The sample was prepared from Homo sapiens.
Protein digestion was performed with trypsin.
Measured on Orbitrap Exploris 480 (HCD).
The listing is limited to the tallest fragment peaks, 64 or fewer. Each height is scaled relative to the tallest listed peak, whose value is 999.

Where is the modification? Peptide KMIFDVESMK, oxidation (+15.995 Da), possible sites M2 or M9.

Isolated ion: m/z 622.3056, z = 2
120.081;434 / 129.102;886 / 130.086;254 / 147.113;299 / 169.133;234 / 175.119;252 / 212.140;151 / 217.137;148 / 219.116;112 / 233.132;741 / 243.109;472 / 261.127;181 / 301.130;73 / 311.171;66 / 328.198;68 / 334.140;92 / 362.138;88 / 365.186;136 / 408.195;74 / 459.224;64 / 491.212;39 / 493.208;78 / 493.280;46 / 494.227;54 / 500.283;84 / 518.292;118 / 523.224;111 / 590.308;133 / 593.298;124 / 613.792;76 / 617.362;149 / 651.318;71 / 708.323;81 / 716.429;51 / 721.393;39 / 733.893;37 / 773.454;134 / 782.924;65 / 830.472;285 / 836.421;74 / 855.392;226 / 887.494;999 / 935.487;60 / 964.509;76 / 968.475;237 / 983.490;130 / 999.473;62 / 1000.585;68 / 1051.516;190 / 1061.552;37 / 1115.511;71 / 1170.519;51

The answer is M2, corresponding to KM[Oxidation]IFDVESMK. Judged by y3 at 365.186, y7 at 855.392 and y8 at 968.475, the fit is to M2 and not to M9.

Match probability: 98%
Annotation: 120.08 immonium F; 129.10 y1-H2O; 130.09 y1-NH3; 147.11 y1; 212.14 b2-CH4SO; 261.13 y2-NH3; 365.19 y3; 408.20 M[Oxidation]IF internal; 491.21 FDVE internal; 494.23 y4; 523.22 M[Oxidation]IFD internal; 590.31 prec-CH4SO++; 593.30 y5; 613.79 prec-NH3++; 651.32 b5; 708.32 y6; 855.39 y7; 968.48 y8; 1051.52 y9-CH4SO; 1115.51 y9